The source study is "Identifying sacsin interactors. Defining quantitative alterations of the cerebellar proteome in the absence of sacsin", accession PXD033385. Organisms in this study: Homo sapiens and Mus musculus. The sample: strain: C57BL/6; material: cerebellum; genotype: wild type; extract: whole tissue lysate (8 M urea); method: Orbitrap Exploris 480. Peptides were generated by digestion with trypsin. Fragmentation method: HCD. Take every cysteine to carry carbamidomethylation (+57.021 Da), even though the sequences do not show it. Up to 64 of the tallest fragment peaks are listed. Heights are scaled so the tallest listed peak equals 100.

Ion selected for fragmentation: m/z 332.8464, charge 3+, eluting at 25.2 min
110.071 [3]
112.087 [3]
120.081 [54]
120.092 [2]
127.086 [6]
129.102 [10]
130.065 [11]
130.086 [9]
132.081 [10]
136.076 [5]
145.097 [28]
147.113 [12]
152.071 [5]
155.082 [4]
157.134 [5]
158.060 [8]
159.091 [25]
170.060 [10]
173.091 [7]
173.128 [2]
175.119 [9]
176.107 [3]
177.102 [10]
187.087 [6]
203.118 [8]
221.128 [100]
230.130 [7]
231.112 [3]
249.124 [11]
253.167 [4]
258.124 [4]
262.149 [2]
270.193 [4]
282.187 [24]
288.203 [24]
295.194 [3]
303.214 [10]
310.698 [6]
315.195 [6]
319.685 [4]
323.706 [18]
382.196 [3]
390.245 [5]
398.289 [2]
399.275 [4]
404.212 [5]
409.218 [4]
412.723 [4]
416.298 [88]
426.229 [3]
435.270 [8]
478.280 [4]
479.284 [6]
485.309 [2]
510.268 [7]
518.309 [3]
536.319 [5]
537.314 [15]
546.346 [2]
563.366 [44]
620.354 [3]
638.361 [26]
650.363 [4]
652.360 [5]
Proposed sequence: TAWTFSRK
Probability correct: 0.99
Theoretical neutral mass: 995.5189 Da; Backbone bonds with an ion: 6 of 7; Protein match: Lactoylglutathione lyase (Glo1, Q9CPU0); Protein positions: 89-96; Species: Mus musculus; Measured neutral mass: 995.517 Da
Peaks accounted for: 147.113 y1, 303.214 y2, 390.245 y3, 537.314 y4, 638.361 y5, 319.685 y5(2+), 412.723 y6(2+), 173.091 b2, 129.102 y1-H2O, 130.086 y1-NH3, 620.354 y5-H2O, 404.212 y6-NH3(2+), 155.082 b2-H2O, 145.097 a2, 112.087 imm R-NH3, 120.081 imm F, 159.091 imm W